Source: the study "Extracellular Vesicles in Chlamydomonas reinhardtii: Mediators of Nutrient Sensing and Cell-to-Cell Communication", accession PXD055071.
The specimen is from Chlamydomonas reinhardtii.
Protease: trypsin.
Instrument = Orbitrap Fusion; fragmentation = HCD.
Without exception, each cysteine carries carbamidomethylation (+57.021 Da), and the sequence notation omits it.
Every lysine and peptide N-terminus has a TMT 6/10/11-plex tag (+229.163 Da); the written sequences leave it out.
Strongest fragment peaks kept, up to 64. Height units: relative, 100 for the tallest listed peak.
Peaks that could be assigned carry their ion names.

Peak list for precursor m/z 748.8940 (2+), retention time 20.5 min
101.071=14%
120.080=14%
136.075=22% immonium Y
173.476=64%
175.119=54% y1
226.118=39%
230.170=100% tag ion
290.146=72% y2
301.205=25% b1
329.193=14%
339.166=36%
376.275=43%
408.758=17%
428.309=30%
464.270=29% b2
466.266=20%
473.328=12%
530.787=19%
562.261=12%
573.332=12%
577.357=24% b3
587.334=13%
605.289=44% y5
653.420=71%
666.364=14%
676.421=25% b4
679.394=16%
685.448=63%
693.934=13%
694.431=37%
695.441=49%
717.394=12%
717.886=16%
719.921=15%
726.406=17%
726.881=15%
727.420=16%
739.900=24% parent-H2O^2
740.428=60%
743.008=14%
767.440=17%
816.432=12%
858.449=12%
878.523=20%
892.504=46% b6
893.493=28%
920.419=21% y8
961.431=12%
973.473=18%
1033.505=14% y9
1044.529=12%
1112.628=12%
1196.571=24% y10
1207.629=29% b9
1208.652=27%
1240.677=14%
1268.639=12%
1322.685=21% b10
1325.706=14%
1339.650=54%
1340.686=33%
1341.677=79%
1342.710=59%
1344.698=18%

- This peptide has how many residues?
  It contains 11 residues.

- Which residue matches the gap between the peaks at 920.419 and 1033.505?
  The gap comes to 113.086. The residue that fits is leucine or isoleucine (L/I), residue mass 113.084.

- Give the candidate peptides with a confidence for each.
  AYIVTDVTDDR
Confidence: almost certain, 99%

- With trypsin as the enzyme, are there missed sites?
  Zero missed sites.

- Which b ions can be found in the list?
  b1, b2, b3, b4, b6, b9 and b10.

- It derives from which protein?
  Chitinase (CHLRE_05g245352v5, A0A2K3DSA5), residues 538 to 548.

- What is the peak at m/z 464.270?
  The peak at m/z 464.270 is the ion b2, which here means the first 2 residues (AY), charge 1+.